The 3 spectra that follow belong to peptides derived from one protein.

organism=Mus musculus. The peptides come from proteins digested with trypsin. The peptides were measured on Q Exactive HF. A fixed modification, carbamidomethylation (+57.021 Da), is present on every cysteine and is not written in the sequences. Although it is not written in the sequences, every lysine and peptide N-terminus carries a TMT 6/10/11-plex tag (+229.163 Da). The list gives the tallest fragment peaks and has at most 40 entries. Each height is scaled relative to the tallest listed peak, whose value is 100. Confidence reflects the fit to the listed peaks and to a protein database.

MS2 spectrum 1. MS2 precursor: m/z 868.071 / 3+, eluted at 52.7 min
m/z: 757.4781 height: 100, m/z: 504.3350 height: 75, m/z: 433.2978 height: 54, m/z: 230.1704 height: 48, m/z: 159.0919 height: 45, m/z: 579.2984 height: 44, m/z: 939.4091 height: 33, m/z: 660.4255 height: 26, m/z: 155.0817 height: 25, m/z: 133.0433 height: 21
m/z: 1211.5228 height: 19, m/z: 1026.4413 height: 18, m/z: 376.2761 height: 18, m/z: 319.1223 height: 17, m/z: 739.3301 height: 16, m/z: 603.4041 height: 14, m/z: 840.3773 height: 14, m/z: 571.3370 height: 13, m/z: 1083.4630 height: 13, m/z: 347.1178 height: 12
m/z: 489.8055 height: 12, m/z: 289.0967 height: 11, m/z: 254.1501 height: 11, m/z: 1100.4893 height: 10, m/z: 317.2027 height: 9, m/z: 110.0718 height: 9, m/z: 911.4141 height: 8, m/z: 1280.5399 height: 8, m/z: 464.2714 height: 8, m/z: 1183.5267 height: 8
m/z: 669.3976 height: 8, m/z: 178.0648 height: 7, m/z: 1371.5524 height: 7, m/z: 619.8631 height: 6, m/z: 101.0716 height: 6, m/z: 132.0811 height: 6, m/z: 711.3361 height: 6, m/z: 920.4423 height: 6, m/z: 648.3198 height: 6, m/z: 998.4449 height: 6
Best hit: SFDCEASGQCWCQPGVAGK - near certain
What each peak is: immonium Q at 101.07, immonium C(cam) at 133.04, internal PG at 155.08, immonium W at 159.09, intact tag at 230.17, internal PGV at 254.15, internal QC at 289.10, b1 at 317.20, internal CW-CO at 319.12, internal CW at 347.12, y1 at 376.28, y2 at 433.30, b2 at 464.27, y3 at 504.34, b3 at 579.30, y4 at 603.40, y5 at 660.43, a4 at 711.34, b4 at 739.33, y6 at 757.48, a6 at 911.41, b6 at 939.41, a7 at 998.44, b7 at 1026.44, b8 at 1083.46, a9 at 1183.53, b9 at 1211.52, b10 at 1371.55

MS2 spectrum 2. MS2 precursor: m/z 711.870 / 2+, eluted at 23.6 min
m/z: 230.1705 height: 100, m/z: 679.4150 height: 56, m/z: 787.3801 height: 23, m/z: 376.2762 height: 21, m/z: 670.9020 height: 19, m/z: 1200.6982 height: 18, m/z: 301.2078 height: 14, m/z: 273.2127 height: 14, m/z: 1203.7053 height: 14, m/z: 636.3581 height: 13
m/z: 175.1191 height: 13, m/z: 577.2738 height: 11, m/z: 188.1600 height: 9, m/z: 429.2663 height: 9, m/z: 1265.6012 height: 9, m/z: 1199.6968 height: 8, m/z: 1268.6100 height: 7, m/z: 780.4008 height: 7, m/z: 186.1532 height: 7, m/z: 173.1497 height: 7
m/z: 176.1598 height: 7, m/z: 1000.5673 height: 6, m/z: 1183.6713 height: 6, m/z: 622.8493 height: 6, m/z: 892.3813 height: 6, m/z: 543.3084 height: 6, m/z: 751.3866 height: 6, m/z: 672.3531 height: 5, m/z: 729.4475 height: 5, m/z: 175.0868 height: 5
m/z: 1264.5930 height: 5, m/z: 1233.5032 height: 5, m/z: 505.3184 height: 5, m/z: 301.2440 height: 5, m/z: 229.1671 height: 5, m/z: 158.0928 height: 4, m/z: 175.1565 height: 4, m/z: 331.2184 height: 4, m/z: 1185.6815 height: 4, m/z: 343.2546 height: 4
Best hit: AQNEDMEK - near certain
What each peak is: intact tag at 230.17, a1 at 273.21, b1 at 301.21, y1 at 376.28, b2 at 429.27, y2 at 505.32, b3 at 543.31, y3 at 636.36, b4 at 672.35, y4 at 751.39, b5 at 787.38

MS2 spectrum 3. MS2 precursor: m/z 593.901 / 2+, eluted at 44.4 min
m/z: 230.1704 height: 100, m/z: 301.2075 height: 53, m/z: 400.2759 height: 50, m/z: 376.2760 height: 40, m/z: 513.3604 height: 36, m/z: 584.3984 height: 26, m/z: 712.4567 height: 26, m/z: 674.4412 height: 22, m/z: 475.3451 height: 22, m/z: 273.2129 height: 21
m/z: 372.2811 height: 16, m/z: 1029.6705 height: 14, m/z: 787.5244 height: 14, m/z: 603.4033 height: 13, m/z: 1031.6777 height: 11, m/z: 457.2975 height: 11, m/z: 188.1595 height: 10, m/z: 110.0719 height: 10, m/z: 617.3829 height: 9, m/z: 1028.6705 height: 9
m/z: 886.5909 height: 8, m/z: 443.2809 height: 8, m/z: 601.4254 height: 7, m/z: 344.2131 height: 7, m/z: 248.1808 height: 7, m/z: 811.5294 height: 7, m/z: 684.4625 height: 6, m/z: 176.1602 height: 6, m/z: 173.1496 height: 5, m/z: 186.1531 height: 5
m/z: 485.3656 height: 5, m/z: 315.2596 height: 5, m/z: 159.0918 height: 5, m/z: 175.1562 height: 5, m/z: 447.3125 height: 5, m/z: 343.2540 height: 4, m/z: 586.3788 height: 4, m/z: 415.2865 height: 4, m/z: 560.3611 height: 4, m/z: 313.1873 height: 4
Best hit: AVLAQVK - near certain
What each peak is: intact tag at 230.17, a1 at 273.21, b1 at 301.21, internal LAQ at 313.19, a2 at 372.28, y1 at 376.28, b2 at 400.28, y2 at 475.35, a3 at 485.37, b3 at 513.36, b4 at 584.40, y3-NH3 at 586.38, y3 at 603.40, y4 at 674.44, a5 at 684.46, b5 at 712.46, y5 at 787.52, b6 at 811.53, y6 at 886.59

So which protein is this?
Laminin subunit alpha-2 (Lama2, Q60675).